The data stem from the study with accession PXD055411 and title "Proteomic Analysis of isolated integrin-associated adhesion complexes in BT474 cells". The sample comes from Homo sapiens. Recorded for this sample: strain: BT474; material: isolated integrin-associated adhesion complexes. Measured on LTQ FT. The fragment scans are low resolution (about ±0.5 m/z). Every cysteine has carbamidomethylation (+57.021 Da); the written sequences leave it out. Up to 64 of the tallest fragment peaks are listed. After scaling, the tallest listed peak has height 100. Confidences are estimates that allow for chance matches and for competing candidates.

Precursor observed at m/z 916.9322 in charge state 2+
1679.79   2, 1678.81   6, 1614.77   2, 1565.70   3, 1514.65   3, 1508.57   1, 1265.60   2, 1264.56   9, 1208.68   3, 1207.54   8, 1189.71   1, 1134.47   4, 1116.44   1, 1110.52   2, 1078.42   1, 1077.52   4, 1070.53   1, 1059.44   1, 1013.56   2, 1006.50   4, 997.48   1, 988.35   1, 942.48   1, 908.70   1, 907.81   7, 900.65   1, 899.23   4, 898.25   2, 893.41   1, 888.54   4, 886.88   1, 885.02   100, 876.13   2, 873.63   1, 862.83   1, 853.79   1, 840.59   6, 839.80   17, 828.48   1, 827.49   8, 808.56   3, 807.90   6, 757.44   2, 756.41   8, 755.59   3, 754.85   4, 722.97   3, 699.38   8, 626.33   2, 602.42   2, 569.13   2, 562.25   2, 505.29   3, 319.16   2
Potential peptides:
1. GPP(ox)GPM(ox)GPP(ox)GLAGPPGESGR [0.65]
2. GPP(ox)GP(ox)MGPP(ox)GLAGPPGESGR [0.25]
The site of the modification is ambiguous.
From protein: Collagen alpha-1(I) chain (COL1A1, P02452)
Protein positions: 995-1014
Organism: Homo sapiens
Precursor neutral mass: 1831.850 Da
Fragment annotation, taking the likeliest candidate:
- y3, 319.16
- y5, 505.29
- b7, 626.33
- y7, 699.38
- y16^2, 754.85
- y8, 756.41
- y8 isotope, 757.44
- a9, 808.56
- y9, 827.49
- y9 isotope, 828.48
- y18^2, 839.80
- y19^2, 888.54
- b10, 893.41
- prec-H2O^2, 907.81
- b11, 1006.50
- b12, 1077.52
- b12 isotope, 1078.42
- y12, 1110.52
- b13, 1134.47
- y13, 1207.54
- y13 isotope, 1208.68
- y14, 1264.56
- y14 isotope, 1265.60
- b17, 1514.65
- y17, 1565.70
- y18, 1678.81
- y18 isotope, 1679.79